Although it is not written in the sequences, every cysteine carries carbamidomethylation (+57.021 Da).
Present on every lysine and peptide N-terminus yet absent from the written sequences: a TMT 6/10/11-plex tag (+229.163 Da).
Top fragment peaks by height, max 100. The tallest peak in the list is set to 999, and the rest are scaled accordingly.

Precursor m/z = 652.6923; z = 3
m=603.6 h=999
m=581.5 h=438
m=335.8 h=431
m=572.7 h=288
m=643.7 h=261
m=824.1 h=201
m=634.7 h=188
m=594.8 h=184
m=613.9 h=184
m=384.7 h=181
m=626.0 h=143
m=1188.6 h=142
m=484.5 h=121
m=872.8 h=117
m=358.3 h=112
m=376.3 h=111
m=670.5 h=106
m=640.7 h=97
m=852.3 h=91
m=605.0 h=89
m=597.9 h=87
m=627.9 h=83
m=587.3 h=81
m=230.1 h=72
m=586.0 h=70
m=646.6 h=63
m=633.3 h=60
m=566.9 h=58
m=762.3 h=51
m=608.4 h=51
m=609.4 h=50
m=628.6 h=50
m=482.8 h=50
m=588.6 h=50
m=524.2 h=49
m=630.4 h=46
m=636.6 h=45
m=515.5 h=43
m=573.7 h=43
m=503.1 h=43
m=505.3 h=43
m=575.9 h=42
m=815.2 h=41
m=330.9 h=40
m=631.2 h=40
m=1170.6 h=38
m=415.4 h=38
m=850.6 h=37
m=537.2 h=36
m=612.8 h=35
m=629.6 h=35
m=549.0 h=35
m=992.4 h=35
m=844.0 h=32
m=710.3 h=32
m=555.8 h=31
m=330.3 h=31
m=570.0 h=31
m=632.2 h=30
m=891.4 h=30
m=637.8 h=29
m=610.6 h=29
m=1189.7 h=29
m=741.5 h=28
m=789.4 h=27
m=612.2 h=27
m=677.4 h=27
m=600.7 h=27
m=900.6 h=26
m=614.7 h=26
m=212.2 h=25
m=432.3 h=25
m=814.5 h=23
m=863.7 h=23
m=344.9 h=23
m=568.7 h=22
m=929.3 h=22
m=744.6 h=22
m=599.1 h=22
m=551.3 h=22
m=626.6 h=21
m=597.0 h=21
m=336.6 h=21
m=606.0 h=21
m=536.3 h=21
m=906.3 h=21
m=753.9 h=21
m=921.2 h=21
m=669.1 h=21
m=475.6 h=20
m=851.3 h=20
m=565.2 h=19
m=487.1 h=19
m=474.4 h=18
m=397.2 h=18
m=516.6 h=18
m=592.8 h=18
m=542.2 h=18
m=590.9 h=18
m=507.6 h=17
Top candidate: KT(+79.97)PVTEQEEK
Reliability: 99%
Calculated mass: 1955.0585 Da
Precursor error: -1.8 ppm
Matched intensity: 25%
Cleavages seen: 7 of 9
Source protein: Sister chromatid cohesion protein PDS5 homolog B (PDS5B, Q9NTI5)
Taxon: Homo sapiens
Matched peaks:
335.8	b2-H3PO4(2+)
358.3	y1-H2O
376.3	y1
384.7	b2(2+) or b3-H3PO4(2+)
484.5	b5-H3PO4(2+)
505.3	y2
549.0	b6-H3PO4(2+)
587.3	b1
594.8	y8(2+)
597.9	b6(2+)
612.8	b7-H3PO4(2+)
670.5	b2-H3PO4
677.4	b8-H3PO4(2+)
762.3	y4
891.4	y5
992.4	y6
1188.6	y8
1189.7	y8+i

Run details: Sample from Homo sapiens. Experimental condition: strain: HEK293T; material: cells; extract: phosphopeptide enrichment (Fe-NTA); fraction: 5. Digestion: trypsin. Acquisition: CID on Orbitrap Fusion Lumos. Fragment masses are of low resolution, good to about 0.5 m/z.